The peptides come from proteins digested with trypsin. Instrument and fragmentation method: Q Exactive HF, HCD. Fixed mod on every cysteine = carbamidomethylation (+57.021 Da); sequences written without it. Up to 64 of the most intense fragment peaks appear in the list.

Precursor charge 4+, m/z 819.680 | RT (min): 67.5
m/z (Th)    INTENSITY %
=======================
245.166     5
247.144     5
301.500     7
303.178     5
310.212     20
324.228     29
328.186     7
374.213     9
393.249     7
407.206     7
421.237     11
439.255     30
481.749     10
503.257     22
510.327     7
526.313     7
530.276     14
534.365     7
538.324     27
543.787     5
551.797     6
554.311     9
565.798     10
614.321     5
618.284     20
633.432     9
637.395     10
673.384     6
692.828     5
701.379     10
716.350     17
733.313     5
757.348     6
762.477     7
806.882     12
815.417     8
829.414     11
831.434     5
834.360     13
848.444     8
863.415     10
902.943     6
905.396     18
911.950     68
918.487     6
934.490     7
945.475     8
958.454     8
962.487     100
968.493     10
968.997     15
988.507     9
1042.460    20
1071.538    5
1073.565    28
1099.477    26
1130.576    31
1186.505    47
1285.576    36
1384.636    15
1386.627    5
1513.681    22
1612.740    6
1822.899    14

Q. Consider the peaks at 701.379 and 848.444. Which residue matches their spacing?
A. Delta = 147.065; match: phenylalanine (F) (residue mass 147.068).

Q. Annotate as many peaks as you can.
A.
303.18 y3
374.21 y4
503.26 y5
618.28 y6
733.31 y7
834.36 y8
905.40 y9
1042.46 y10
1099.48 y11
1186.51 y12
1285.58 y13
1384.64 y14
692.83 y14^2
1513.68 y15
757.35 y15^2
1612.74 y16
806.88 y16^2
863.42 y17^2
1822.90 y18
911.95 y18^2
968.49 y19^2
1073.57 y21^2
247.14 b2
554.31 b5
701.38 b6
848.44 b7
962.49 b8
481.75 b8^2
530.28 b9^2
1130.58 b10
565.80 b10^2
614.32 b11^2
902.94 y18-18^2
945.48 b8-17
526.31 a5
673.38 a6
934.49 a8
815.42 prec-17^4
310.21 int PLV
324.23 int PLL
328.19 int VEV
439.26 int PLVE
534.37 int PLLPL
538.32 int PLVEV
633.43 int PLLPLV
637.40 int PLVEVV
969.00 y19^2+i

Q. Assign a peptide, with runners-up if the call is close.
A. FVGLHFFNPAPLLPLVEVVSGHATDDEAAGR, 0.99

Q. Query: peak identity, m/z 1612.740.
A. Peak m/z 1612.740 -> y16: the last 16 residues (VEVVSGHATDDEAAGR), charge 1+.

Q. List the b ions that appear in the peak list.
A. b2, b5, b6, b7, b8, b9, b10 and b11.

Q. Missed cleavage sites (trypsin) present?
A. Missed cleavages: none.